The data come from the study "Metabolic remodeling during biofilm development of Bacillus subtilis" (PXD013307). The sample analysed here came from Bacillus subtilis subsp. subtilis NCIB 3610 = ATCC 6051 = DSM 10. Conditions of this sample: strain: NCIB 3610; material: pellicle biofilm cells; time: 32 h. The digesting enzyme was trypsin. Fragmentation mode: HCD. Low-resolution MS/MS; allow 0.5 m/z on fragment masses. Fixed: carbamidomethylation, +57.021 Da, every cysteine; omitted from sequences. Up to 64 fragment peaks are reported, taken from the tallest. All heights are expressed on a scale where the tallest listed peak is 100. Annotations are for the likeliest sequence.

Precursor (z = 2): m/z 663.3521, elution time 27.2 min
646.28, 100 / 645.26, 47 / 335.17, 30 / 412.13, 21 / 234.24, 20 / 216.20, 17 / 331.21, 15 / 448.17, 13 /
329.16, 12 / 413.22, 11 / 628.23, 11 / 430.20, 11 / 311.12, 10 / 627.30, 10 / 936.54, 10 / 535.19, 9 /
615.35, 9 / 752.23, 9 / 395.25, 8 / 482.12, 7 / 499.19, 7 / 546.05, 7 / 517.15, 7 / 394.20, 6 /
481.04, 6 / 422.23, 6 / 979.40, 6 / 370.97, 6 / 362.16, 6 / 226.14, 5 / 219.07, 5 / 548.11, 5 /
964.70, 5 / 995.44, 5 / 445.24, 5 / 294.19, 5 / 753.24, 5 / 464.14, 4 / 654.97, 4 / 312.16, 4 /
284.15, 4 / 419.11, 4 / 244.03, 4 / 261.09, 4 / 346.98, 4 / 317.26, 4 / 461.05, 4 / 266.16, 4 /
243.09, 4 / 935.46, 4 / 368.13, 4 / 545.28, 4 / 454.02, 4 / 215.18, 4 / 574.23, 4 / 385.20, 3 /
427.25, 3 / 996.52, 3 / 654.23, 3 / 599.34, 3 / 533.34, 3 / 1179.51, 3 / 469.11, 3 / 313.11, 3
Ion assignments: [(234.24, "y2"), (331.21, "y3"), (445.24, "y4"), (615.35, "y6"), (752.23, "y7"), (979.40, "y9"), (628.23, "y11++"), (219.07, "b2"), (574.23, "b5"), (995.44, "b9"), (1179.51, "b11"), (216.20, "y2-H2O"), (427.25, "y4-H2O"), (329.16, "b3-H2O"), (753.24, "y7 isotope"), (996.52, "b9 isotope")]
Top candidate: AFQNLHGINPSK
Match probability: 99%
Molecular formula: C59H92N18O17
Theoretical neutral mass: 1324.6888 Da
Protein match: Uncharacterized HTH-type transcriptional regulator YdeE (ydeE, P96662)
Location: 91-102